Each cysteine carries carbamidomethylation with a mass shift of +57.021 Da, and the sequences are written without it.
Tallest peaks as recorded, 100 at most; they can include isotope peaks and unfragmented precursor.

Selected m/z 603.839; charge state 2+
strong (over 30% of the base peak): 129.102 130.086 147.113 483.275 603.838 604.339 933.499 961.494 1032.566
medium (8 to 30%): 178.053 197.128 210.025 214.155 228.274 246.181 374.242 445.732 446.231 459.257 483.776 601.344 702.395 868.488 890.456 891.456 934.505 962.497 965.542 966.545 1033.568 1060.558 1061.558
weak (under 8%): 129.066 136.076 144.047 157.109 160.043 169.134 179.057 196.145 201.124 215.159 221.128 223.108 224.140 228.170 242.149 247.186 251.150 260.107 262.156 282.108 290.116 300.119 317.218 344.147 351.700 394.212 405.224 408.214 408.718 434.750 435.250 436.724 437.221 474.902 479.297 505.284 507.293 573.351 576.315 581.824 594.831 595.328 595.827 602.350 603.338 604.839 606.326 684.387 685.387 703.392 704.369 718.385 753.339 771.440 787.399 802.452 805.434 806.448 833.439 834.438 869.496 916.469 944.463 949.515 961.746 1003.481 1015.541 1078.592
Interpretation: RTFPVTMGAVK
Confidence: secure, 99%
Theoretical neutral mass: 1205.6591 Da | Share of listed intensity explained: 71% | Protein: Vitellogenin-2-like (LOC112466671, A0A6J1R8W1) | Protein positions: 327-337
Annotation: 147.113 y1 +K; 246.181 y2 +V; 317.218 y3 +A; 374.242 y4 +G; 505.284 y5 +M; 606.326 y6 +T; 802.452 y8 +PV; 949.515 y9 +F; 405.224 b3 +RTF; 601.344 b5 +PV; 702.395 b6 +T; 351.700 b6^2; 833.439 b7 +M; 890.456 b8 +G; 445.732 b8^2; 961.494 b9 +A; 1060.558 b10 +V; 129.102 y1-H2O; 130.086 y1-NH3; 228.170 y2-H2O; 1032.566 y10-H2O; 684.387 b6-H2O; 408.214 b7-H2O^2; 436.724 b8-H2O^2; 944.463 b9-NH3; 573.351 a5; 805.434 a7; 933.499 a9; 594.831 prec-H2O^2; 595.328 prec-NH3^2; 603.838 prec^2; 129.066 internal GA; 169.134 internal PV-CO; 197.128 internal PV; 201.124 internal VT; 260.107 internal MGA; 290.116 internal TMG; 247.186 y2+i; 408.718 b7-H2O^2+i; 437.221 b8-H2O^2+i; 446.231 b8^2+i; 595.827 prec-NH3^2+i; 602.350 b5+i; 604.339 prec^2+i; 604.839 prec^2+2i; 685.387 b6-H2O+i; 703.392 b6+i; 834.438 b7+i; 891.456 b8+i; 934.505 a9+i; 962.497 b9+i; 1033.568 y10-H2O+i; 1061.558 b10+i
Likely interfering peptide: QIPPAQLPNTK, charge 2, m/z 603.85; its peaks: 242.149 b2; 459.257 y4; 507.293 b5; 771.440 y7; 868.488 y8; 965.542 y9

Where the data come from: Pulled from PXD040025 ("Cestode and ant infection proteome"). Material from Temnothorax nylanderi was analysed. Digested with trypsin. The measurements used Q Exactive HF as the mass spectrometer and HCD for fragmentation.